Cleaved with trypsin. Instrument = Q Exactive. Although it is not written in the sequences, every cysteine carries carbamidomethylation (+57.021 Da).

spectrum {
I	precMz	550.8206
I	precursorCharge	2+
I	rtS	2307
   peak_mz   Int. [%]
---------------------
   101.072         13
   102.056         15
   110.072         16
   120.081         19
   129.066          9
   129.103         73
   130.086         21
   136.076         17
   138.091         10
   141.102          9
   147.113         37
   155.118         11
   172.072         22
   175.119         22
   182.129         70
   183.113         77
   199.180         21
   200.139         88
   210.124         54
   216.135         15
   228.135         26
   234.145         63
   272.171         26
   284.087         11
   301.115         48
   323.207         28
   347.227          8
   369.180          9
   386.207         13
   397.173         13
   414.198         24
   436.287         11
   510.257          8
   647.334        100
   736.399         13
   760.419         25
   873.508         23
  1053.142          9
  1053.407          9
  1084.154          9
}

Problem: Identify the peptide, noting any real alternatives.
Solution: QVLIGNEISK
Confidence: confident

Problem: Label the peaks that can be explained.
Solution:
- y1, 147.113
- y2, 234.145
- y3, 347.227
- y6, 647.334
- y7, 760.419
- y8, 873.508
- b2, 228.135
- y1-H2O, 129.103
- y1-NH3, 130.086
- y2-H2O, 216.135
- b2-H2O, 210.124
- b3-H2O, 323.207
- b7-H2O, 736.399
- a1, 101.072
- a2, 200.139
- int. GN, 172.072
- int. GNE, 301.115
- int. IGNE, 414.198
- imm(E), 102.056

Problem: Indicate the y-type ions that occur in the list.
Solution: y1, y2, y3, y6, y7 and y8.

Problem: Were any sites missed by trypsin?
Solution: No, none.